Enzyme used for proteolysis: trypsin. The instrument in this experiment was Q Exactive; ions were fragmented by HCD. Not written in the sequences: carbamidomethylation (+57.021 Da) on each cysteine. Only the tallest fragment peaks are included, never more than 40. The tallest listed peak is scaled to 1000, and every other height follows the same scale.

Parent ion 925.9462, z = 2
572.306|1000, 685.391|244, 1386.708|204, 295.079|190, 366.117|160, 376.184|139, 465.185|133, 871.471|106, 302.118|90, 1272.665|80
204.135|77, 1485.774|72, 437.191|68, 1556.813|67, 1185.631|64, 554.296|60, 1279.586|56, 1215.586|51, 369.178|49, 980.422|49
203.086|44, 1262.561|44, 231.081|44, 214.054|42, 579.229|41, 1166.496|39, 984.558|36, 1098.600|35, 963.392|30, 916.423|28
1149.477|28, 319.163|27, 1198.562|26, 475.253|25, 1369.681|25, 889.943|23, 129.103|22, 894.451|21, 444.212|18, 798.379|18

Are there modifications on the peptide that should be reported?
Yes. Modification entry: oxidation on M1 and oxidation on M2.

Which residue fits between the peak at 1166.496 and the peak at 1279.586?
The difference is 113.090, which corresponds to leucine or isoleucine (L/I), residue mass 113.084.

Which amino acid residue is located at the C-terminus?
K = lysine.

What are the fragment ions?
204.14 -> y2; 319.16 -> y3; 376.18 -> y4; 475.25 -> y5; 572.31 -> y6; 685.39 -> y7; 871.47 -> y8; 984.56 -> y9; 1098.60 -> y10; 1185.63 -> y11; 1272.67 -> y12; 1386.71 -> y13; 1485.77 -> y14; 1556.81 -> y15; 295.08 -> b2; 366.12 -> b3; 465.19 -> b4; 579.23 -> b5; 980.42 -> b9; 1166.50 -> b10; 1279.59 -> b11; 129.10 -> y1-H2O; 554.30 -> y6-H2O; 1369.68 -> y13-NH3; 231.08 -> b2-CH4SO; 302.12 -> b3-CH4SO; 916.42 -> b9-CH4SO; 963.39 -> b9-NH3; 1149.48 -> b10-NH3; 1215.59 -> b11-CH4SO; 1262.56 -> b11-NH3; 437.19 -> a4; 369.18 -> internal-PVGD

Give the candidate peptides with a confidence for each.
M[Oxidation]M[Oxidation]AVNSSNLWLPVGDGK
Match confidence: very strong, 99%

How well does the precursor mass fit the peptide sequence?
m/z calculated: 925.9424. Resulting error: +4.1 ppm.

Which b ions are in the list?
b2, b3, b4, b5, b9, b10 and b11.

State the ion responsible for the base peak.
What appears at m/z 572.306 is y6, namely the last 6 residues (PVGDGK), charge 1+.